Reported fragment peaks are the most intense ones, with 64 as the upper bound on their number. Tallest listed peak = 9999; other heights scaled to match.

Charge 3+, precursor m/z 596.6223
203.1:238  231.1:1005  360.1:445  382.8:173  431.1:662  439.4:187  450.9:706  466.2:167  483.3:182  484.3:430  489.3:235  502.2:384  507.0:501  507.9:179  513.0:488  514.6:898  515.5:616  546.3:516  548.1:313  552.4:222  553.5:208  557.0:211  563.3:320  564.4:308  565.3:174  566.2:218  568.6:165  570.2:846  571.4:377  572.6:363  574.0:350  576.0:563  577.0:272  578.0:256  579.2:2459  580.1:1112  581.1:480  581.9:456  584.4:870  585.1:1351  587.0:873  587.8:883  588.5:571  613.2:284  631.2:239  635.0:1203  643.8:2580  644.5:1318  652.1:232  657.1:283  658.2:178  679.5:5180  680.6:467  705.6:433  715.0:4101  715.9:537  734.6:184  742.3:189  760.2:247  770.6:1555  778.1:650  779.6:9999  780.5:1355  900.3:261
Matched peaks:
203.1  a2
231.1  b2
360.1  b3
431.1  b4
450.9  y8(2+)
489.3  y4
502.2  b5
514.6  y9(2+)
546.3  y5
570.2  y10-18(2+)
579.2  y10(2+)
631.2  b6
635.0  y11-18(2+)
643.8  y11(2+)
679.5  y12(2+)
715.0  y13(2+)
760.2  b7
770.6  y14-18(2+)
779.6  y14(2+)
900.3  y8
Peptide call: TEEAAEEKPQEGSINR
How sure: fairly high
Modified residues: none; Bond coverage: 9 of 15; Taxon: Pisum sativum; Measured neutral mass: 1786.845 Da; Order taken from the database: T1-E2, P9-E11, S13-R16

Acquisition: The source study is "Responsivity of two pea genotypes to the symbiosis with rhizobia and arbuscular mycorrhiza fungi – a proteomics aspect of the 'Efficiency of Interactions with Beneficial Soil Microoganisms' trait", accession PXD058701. The specimen is from Lathyrus oleraceus. Proteins were subjected to digestion with trypsin. Mass spectrometer: LTQ Orbitrap. Fragmentation method: CID. Expect fragment mass errors of up to 0.5 m/z.